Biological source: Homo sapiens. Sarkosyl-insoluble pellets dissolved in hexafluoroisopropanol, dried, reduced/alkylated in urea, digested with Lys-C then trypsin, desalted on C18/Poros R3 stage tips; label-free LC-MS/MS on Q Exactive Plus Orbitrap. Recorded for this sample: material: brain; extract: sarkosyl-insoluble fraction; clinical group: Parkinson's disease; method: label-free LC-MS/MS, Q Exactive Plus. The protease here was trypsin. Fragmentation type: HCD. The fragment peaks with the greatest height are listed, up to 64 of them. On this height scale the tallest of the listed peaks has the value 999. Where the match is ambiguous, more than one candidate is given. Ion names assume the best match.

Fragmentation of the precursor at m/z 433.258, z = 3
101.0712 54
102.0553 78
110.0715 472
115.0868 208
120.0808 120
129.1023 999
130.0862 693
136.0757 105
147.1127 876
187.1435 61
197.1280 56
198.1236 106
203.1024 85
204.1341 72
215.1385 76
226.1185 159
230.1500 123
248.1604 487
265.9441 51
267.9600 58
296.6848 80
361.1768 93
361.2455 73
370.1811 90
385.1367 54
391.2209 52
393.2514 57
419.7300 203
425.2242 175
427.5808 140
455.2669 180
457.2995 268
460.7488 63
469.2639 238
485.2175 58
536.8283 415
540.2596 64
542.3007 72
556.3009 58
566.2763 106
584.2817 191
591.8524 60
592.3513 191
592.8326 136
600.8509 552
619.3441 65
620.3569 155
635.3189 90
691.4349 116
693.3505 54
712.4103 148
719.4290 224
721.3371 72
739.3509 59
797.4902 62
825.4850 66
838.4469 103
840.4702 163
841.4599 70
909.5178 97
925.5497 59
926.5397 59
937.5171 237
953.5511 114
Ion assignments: 147.11 (y1 +K), 248.16 (y2 +T), 361.25 (y3 +I), 536.83 (y10^2+), 600.85 (y11^2+ +Q), 226.12 (b2 +PQ), 391.22 (b7^2+), 838.45 (b8 +G), 419.73 (b8^2+), 937.52 (b9 +V), 469.26 (b9^2+), 129.10 (y1-H2O), 130.09 (y1-NH3), 230.15 (y2-H2O), 591.85 (y11-H2O^2+), 592.35 (y11-NH3^2+), 460.75 (b9-NH3^2+), 198.12 (a2), 427.58 (prec-NH3^3+), 187.14 (internal TI-CO), 197.13 (internal TI-H2O), 215.14 (internal TI), 101.07 (immonium Q)
Peptide: PQGQRTIGVITK
Certainty: very high
Modified residues: none; Formula: C56H100N18O17; Share of listed intensity explained: 57%; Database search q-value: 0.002; Measured neutral mass: 1296.752 Da; Cleavage: one end was not made by the enzyme; Residues the ladder does not order: G3-I7